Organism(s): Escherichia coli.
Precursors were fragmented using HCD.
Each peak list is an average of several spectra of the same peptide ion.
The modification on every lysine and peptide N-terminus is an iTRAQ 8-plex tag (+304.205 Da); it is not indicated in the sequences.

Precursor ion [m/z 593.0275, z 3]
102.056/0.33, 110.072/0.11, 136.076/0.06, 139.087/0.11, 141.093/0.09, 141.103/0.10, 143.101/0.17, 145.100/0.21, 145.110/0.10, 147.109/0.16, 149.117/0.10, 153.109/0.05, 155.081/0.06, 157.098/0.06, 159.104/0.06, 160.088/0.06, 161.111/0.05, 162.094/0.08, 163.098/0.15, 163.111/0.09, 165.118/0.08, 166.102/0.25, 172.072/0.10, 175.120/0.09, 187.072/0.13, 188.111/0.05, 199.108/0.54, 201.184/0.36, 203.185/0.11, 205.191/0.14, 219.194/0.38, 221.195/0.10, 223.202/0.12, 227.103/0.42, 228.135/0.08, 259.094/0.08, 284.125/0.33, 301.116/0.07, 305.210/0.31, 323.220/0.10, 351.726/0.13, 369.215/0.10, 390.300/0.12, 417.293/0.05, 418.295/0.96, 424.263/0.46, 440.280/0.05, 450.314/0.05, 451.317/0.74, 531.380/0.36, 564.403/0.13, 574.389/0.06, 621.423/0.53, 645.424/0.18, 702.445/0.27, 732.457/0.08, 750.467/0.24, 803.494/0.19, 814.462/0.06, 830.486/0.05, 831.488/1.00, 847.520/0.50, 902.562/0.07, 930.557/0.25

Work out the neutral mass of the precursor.
1776.061 Da, i.e. (m/z − 1.00728) × 3.

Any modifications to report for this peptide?
No, nothing to report.

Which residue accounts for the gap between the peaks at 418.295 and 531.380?
The residue matching the gap of 113.085 is leucine or isoleucine (L/I), residue mass 113.084.

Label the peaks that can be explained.
imm E = 102.06; internal NG = 172.07; internal GE = 187.07; internal PE-CO = 199.11; internal PE = 227.10; internal IN = 228.14; internal PEG = 284.13; internal NGE = 301.12; intact tag = 305.21; a1+ = 390.30; b1+ = 418.30; y5++ = 424.26; y1+ = 451.32; b2+ = 531.38; y2+ = 564.40; y3+ = 621.42; b3+ = 645.42; b4+ = 702.45; y4-H2O+ = 732.46; y4+ = 750.47; a5+ = 803.49; b5-NH3+ = 814.46; y5-NH3+ = 830.49; b5+ = 831.49; y5+ = 847.52; a6+ = 902.56; b6+ = 930.56

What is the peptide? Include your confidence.
  IINGEVPEGLK (very high, 99%)

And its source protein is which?
Chaperone protein ClpB (clpB, P63284), residues 223 to 233.

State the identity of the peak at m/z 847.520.
m/z 847.520 is y5+: the last 5 residues (PEGLK), charge 1+.

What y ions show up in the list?
y1, y2, y3, y4 and y5.

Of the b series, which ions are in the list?
b1, b2, b3, b4, b5 and b6.